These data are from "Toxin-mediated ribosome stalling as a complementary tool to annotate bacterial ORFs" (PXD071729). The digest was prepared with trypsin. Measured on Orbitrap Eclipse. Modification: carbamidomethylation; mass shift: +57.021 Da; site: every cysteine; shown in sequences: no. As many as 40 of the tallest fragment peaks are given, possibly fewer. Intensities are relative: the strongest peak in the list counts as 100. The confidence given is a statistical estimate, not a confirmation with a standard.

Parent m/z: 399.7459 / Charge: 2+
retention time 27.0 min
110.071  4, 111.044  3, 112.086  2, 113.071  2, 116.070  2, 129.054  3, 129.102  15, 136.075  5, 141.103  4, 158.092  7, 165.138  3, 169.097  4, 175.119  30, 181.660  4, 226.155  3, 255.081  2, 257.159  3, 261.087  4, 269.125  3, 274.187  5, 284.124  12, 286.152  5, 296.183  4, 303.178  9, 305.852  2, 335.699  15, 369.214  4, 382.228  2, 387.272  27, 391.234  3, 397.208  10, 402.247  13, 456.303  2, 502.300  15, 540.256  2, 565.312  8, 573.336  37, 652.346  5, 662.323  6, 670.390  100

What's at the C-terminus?
That is arginine (R).

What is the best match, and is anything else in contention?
{"KPADLVR": "99%"}

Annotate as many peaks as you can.
112.086	imm(R-NH3)
141.103	internal PA-CO
158.092	y1-NH3
169.097	internal PA
175.119	y1
226.155	b2
257.159	y2-NH3
274.187	y2
284.124	internal PAD
335.699	y6^2
387.272	y3
391.234	precursor-NH3^2
397.208	internal PADL
502.300	y4
573.336	y5
670.390	y6

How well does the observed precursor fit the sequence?
theoretical_mz=399.7452; error=+1.6 ppm.

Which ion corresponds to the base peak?
m/z 670.390 is identified as y6, representing the last 6 residues (PADLVR), charge 1+.

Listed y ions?
y1, y2, y3, y4, y5 and y6.

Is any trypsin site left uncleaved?
Missed cleavages: none.